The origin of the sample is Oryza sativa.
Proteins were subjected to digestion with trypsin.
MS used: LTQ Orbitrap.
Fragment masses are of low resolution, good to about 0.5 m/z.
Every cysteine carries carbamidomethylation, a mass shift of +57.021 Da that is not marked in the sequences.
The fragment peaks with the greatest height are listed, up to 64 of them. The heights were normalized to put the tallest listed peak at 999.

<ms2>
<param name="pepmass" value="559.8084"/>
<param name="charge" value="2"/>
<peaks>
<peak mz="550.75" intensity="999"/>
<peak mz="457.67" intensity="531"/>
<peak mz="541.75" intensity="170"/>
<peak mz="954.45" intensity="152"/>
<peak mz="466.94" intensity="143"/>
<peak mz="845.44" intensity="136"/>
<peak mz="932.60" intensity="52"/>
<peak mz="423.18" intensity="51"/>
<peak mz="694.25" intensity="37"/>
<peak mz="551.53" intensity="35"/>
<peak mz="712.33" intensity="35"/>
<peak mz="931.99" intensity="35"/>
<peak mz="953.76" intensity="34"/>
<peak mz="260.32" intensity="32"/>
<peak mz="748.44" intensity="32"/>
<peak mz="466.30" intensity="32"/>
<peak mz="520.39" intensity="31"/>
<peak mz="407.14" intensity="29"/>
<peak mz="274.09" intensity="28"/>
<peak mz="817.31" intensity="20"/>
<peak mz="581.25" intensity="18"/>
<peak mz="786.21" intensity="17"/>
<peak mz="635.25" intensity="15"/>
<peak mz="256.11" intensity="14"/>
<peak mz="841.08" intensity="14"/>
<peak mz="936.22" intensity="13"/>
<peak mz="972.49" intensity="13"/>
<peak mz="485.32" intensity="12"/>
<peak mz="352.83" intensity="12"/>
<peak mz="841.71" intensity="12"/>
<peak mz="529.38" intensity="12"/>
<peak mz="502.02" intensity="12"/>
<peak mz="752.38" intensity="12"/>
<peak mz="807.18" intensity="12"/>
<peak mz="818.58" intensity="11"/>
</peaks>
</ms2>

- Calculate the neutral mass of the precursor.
  It comes to 1117.602 Da, via (m/z − 1.00728) × 2.

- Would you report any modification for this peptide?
  None.

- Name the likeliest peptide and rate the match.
  ADSPLDIFLK
Assignment confidence: 0.99
Competing matches: none close

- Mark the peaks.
  260.32,y2 +LK
407.14,y3 +F
520.39,y4 +I
748.44,y6 +LD
845.44,y7 +P
423.18,y7^2+
932.60,y8 +S
466.94,y8^2+
274.09,b3 +ADS
712.33,b7
457.67,y8-H2O^2+
466.30,b5-H2O
694.25,b7-H2O
954.45,b9-H2O
550.75,precursor-H2O^2+